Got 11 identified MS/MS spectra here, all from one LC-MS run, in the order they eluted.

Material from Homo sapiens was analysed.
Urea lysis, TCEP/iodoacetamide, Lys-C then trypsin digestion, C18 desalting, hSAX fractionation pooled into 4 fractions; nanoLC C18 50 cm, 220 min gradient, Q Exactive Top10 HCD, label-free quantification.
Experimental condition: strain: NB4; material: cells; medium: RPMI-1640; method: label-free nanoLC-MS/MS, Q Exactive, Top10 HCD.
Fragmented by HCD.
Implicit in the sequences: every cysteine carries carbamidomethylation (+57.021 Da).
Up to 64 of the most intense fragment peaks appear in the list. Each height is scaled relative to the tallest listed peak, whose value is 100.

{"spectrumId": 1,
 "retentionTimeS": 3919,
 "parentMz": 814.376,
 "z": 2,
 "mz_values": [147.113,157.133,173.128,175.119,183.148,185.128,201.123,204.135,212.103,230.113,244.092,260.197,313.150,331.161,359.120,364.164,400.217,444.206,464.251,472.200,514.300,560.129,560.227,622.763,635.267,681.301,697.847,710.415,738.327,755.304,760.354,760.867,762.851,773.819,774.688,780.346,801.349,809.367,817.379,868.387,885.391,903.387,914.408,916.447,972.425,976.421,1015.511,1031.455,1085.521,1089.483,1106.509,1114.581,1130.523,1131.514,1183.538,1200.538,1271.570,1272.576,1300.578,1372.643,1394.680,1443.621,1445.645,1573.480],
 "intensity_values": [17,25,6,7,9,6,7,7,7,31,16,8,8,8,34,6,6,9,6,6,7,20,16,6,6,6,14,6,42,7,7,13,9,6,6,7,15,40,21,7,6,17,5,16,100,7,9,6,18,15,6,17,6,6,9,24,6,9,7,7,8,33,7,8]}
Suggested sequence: ALN[+0.9840]GADIYAGCCTLK
Posterior probability: 0.99
Taxon: Homo sapiens
Explained peaks: 147.113 [y1] | 260.197 [y2] | 681.301 [y5] | 738.327 [y6] | 809.367 [y7] | 972.425 [y8] | 1085.521 [y9] | 1200.538 [y10] | 1271.570 [y11] | 1443.621 [y13] | 185.128 [b2] | 157.133 [a2] | 244.092 [internal N[+0.9840]GA] | 359.120 [internal N[+0.9840]GAD] | 1272.576 [y11 isotope]

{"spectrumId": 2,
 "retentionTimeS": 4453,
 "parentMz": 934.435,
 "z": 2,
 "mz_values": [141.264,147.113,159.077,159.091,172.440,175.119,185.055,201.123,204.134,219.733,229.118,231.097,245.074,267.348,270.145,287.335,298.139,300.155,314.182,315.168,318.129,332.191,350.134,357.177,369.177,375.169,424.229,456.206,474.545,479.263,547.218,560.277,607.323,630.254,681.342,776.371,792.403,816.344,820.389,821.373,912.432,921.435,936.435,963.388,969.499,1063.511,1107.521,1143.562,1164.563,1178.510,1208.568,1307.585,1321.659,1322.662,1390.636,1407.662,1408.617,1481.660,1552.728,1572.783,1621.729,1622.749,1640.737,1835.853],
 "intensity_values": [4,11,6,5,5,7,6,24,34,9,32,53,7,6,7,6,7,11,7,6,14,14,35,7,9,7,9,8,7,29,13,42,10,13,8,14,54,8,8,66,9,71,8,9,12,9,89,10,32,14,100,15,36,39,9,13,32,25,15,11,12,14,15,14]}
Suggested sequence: IDASCLTWEGQQFQGK
Posterior probability: 0.99
Taxon: Homo sapiens
Explained peaks: 147.113 [y1] | 204.134 [y2] | 332.191 [y3] | 479.263 [y4] | 607.323 [y5] | 792.403 [y7] | 921.435 [y8] | 1107.521 [y9] | 1208.568 [y10] | 1321.659 [y11] | 1481.660 [y12] | 820.389 [y14²⁺] | 229.118 [b2] | 300.155 [b3] | 547.218 [b5] | 314.182 [y3-H2O] | 315.168 [y3-NH3] | 1621.729 [y14-H2O] | 1622.749 [y14-NH3] | 369.177 [b4-H2O] | 201.123 [a2] | 159.077 [internal AS] | 375.169 [internal CLT] | 159.091 [immonium W] | 1322.662 [y11 isotope]

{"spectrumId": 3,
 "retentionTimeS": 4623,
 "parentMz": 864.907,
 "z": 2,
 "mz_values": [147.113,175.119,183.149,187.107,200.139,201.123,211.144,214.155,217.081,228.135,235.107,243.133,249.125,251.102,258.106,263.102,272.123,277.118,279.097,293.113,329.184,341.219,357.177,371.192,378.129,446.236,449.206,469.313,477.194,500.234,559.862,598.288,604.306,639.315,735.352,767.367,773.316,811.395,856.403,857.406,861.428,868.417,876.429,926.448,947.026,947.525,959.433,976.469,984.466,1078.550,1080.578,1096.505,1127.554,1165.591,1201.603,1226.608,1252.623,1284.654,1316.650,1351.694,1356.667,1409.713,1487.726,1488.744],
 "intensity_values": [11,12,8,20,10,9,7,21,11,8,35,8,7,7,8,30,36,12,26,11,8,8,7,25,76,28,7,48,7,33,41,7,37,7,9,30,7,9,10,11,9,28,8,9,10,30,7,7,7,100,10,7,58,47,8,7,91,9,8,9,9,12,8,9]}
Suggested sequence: DFDVSSPLTYGTPSSR
Posterior probability: 0.99
Taxon: Homo sapiens
Explained peaks: 175.119 [y1] | 446.236 [y4] | 604.306 [y6] | 767.367 [y7] | 868.417 [y8] | 1078.550 [y10] | 1165.591 [y11] | 1252.623 [y12] | 1351.694 [y13] | 263.102 [b2] | 378.129 [b3] | 477.194 [b4] | 235.107 [a2] | 449.206 [a4] | 856.403 [precursor-NH3²⁺] | 183.149 [internal PL-CO] | 187.107 [internal VS] | 211.144 [internal PL] | 272.123 [internal SSP] | 371.192 [internal VSSP]

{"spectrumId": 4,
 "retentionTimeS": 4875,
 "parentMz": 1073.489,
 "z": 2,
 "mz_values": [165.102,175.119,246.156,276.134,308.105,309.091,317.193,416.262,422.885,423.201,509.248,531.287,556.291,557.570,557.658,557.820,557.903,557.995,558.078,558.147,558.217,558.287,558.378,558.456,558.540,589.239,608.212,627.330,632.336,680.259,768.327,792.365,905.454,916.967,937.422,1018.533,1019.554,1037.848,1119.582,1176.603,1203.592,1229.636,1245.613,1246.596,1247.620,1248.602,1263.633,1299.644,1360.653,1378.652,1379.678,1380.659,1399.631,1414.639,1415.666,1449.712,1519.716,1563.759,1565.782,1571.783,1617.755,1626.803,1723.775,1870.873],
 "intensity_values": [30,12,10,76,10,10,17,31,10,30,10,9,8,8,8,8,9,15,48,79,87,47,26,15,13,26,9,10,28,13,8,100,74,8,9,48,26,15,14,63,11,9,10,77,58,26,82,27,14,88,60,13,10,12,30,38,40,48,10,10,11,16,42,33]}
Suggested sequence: FQFCNADSGTLLCTDVAAR
Posterior probability: 0.99
Taxon: Homo sapiens
Explained peaks: 175.119 [y1] | 246.156 [y2] | 317.193 [y3] | 416.262 [y4] | 531.287 [y5] | 632.336 [y6] | 792.365 [y7] | 905.454 [y8] | 1018.533 [y9] | 1119.582 [y10] | 1176.603 [y11] | 1263.633 [y12] | 1378.652 [y13] | 1449.712 [y14] | 1563.759 [y15] | 1723.775 [y16] | 276.134 [b2] | 423.201 [b3] | 1245.613 [y12-H2O] | 1246.596 [y12-NH3] | 1360.653 [y13-H2O] | 308.105 [internal FC]

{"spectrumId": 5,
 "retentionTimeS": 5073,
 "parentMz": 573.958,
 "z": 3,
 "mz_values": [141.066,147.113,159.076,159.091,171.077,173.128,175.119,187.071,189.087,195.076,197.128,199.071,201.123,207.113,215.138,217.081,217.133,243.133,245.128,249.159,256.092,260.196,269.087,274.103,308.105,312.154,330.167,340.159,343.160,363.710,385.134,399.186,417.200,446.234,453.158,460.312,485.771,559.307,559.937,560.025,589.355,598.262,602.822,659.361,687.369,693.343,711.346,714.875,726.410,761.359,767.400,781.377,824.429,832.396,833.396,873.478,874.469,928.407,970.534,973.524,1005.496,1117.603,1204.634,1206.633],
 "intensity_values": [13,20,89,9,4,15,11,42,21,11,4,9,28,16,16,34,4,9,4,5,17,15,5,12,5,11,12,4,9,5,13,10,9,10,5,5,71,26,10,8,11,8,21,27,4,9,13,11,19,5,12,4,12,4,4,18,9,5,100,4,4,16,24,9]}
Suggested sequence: DASELSFPFHESILK
Posterior probability: 0.99
Taxon: Homo sapiens
Explained peaks: 147.113 [y1] | 260.196 [y2] | 460.312 [y4] | 589.355 [y5] | 726.410 [y6] | 363.710 [y6²⁺] | 873.478 [y7] | 970.534 [y8] | 485.771 [y8²⁺] | 1117.603 [y9] | 559.307 [y9²⁺] | 1204.634 [y10] | 602.822 [y10²⁺] | 659.361 [y11²⁺] | 767.400 [y13²⁺] | 187.071 [b2] | 274.103 [b3] | 714.875 [y12-H2O²⁺] | 256.092 [b3-H2O] | 385.134 [b4-H2O] | 159.076 [a2] | 173.128 [internal LS-CO] | 189.087 [internal SE-CO] | 199.071 [internal SE-H2O] | 201.123 [internal LS] | 215.138 [internal EL-CO] | 217.081 [internal SE] | 217.133 [internal FP-CO] | 243.133 [internal EL] | 245.128 [internal FP] | 312.154 [internal SEL-H2O] | 330.167 [internal SEL] | 417.200 [internal SELS] | 598.262 [internal PFHES] | 711.346 [internal PFHESI]

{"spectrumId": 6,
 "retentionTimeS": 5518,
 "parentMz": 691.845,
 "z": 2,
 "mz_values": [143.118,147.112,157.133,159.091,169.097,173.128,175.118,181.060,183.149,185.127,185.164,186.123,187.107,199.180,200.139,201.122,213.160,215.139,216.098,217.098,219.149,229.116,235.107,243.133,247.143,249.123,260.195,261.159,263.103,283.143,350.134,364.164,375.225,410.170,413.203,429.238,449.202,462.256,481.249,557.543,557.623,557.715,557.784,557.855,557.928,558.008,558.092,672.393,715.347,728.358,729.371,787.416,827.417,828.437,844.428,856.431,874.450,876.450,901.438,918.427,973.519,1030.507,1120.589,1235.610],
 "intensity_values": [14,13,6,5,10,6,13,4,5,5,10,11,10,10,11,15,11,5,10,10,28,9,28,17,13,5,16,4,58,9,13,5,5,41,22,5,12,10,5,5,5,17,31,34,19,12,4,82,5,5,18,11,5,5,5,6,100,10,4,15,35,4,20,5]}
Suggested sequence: FDFVSDPLSDLK
Posterior probability: 0.99
Explained peaks: 147.112 [y1] | 260.195 [y2] | 375.225 [y3] | 462.256 [y4] | 672.393 [y6] | 787.416 [y7] | 874.450 [y8] | 973.519 [y9] | 1120.589 [y10] | 1235.610 [y11] | 263.103 [b2] | 410.170 [b3] | 235.107 [a2] | 169.097 [internal VS-H2O] | 173.128 [internal LS-CO] | 187.107 [internal VS] | 201.122 [internal LS] | 219.149 [internal FV-CO] | 229.116 [internal DL] | 247.143 [internal FV] | 413.203 [internal SDPL] | 449.202 [internal DFVS]

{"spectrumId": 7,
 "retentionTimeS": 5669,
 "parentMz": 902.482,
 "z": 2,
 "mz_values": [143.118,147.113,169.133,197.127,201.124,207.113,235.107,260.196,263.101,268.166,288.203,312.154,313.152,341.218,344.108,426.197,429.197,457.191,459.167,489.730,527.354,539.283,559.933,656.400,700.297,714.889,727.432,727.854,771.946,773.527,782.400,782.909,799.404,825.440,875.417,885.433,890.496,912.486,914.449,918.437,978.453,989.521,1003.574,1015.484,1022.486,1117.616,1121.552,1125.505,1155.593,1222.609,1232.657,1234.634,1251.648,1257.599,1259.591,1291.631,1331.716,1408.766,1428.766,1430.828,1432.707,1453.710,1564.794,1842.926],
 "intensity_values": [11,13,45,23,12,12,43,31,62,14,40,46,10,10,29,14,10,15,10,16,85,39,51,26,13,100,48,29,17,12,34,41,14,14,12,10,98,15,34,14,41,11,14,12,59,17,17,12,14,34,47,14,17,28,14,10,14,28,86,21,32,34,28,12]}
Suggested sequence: FDIPVDNLYAEPAVLK
Posterior probability: 0.99
Taxon: Homo sapiens
Explained peaks: 147.113 [y1] | 260.196 [y2] | 527.354 [y5] | 656.400 [y6] | 727.432 [y7] | 890.496 [y8] | 1003.574 [y9] | 1117.616 [y10] | 1232.657 [y11] | 1331.716 [y12] | 1428.766 [y13] | 714.889 [y13²⁺] | 263.101 [b2] | 914.449 [b8] | 1259.591 [b11-H2O] | 235.107 [a2] | 169.133 [internal PV-CO] | 197.127 [internal PV] | 268.166 [internal PAV] | 312.154 [internal PVD] | 426.197 [internal PVDN] | 539.283 [internal PVDNL]

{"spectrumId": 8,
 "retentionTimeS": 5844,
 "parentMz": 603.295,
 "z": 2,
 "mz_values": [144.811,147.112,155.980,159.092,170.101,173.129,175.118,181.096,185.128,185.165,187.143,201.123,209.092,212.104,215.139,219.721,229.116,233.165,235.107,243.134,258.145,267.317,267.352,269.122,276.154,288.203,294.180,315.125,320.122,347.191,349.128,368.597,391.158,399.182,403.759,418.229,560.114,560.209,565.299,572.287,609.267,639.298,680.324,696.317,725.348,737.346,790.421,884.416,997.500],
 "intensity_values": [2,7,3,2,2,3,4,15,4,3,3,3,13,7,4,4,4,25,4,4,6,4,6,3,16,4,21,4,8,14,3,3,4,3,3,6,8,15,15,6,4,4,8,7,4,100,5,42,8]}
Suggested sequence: [-17.0265]-QPLFGDFAAEK
Posterior probability: 0.99
Taxon: Homo sapiens
Explained peaks: 147.112 [y1] | 276.154 [y2] | 347.191 [y3] | 418.229 [y4] | 565.299 [y5] | 680.324 [y6] | 737.346 [y7] | 884.416 [y8] | 997.500 [y9] | 209.092 [b2] | 258.145 [y2-H2O] | 181.096 [a2] | 294.180 [a3] | 320.122 [internal FGD] | 391.158 [internal GDFA]

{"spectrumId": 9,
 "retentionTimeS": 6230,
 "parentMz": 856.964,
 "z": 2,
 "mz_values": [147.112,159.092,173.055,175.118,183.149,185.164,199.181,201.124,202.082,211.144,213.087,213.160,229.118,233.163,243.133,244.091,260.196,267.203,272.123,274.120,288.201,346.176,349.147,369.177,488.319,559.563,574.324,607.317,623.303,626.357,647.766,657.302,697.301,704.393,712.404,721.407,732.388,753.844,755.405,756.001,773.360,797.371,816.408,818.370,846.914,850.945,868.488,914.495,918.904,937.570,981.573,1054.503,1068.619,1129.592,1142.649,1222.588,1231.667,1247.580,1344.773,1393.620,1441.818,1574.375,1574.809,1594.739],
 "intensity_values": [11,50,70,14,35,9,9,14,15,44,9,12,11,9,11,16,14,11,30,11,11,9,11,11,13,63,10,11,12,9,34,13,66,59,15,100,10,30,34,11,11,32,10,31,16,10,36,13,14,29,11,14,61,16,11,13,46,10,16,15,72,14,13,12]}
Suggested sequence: [+43.0058]-EVPLYSLLEQTHLK
Posterior probability: 0.99
Taxon: Homo sapiens
Explained peaks: 147.112 [y1] | 260.196 [y2] | 626.357 [y5] | 755.405 [y6] | 868.488 [y7] | 981.573 [y8] | 1231.667 [y10] | 1441.818 [y12] | 721.407 [y12²⁺] | 173.055 [b1] | 272.123 [b2] | 369.177 [b3] | 712.404 [y12-H2O²⁺] | 574.324 [internal PLYSL]

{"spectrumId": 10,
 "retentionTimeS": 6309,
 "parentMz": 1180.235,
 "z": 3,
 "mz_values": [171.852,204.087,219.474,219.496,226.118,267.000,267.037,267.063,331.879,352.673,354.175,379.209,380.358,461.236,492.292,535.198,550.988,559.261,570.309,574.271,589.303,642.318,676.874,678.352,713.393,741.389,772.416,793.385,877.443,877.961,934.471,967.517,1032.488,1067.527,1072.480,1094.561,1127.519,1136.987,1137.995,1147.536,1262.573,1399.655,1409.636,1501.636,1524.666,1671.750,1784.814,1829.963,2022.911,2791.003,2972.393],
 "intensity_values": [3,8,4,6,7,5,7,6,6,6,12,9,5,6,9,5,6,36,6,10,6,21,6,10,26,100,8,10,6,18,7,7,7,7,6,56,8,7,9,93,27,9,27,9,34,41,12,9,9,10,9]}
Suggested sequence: RDIEQVPQQPTYVQALFDFDPQEDGELGFR selected as M+1
Posterior probability: 0.90
Taxon: Homo sapiens
Explained peaks: 379.209 [y3] | 492.292 [y4] | 678.352 [y6] | 793.385 [y7] | 1147.536 [y10] | 574.271 [y10²⁺] | 1262.573 [y11] | 1409.636 [y12] | 1524.666 [y13] | 1671.750 [y14] | 1784.814 [y15] | 642.318 [b5] | 741.389 [b6] | 1094.561 [b9] | 877.443 [b15²⁺] | 1032.488 [y9-H2O] | 713.393 [a6] | 226.118 [internal PQ] | 354.175 [internal PQQ] | 461.236 [internal PTYV]

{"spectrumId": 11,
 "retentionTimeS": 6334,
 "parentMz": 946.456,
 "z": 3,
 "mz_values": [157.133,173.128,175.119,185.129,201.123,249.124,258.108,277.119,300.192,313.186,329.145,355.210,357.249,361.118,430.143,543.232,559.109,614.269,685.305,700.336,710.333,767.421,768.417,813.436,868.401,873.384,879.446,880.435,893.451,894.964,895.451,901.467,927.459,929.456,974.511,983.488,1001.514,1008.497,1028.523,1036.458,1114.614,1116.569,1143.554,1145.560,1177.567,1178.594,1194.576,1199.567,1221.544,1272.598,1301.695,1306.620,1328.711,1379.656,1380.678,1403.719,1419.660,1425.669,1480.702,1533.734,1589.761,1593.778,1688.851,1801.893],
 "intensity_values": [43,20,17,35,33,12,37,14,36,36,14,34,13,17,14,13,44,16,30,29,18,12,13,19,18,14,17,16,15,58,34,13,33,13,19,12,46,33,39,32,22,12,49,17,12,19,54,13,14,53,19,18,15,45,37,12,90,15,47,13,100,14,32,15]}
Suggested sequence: ALQEACEAYLVGLFEDTN[+0.9840]LCAIHAK
Posterior probability: 0.99
Taxon: Homo sapiens
Explained peaks: 355.210 [y3] | 927.459 [y8] | 1028.523 [y9] | 1143.554 [y10] | 1272.598 [y11] | 1419.660 [y12] | 710.333 [y12²⁺] | 1589.761 [y14] | 1688.851 [y15] | 1801.893 [y16] | 901.467 [y16²⁺] | 185.129 [b2] | 313.186 [b3] | 873.384 [b8] | 1036.458 [b9] | 201.123 [y2-NH3] | 157.133 [a2] | 329.145 [internal QEA] | 361.118 [internal EAC]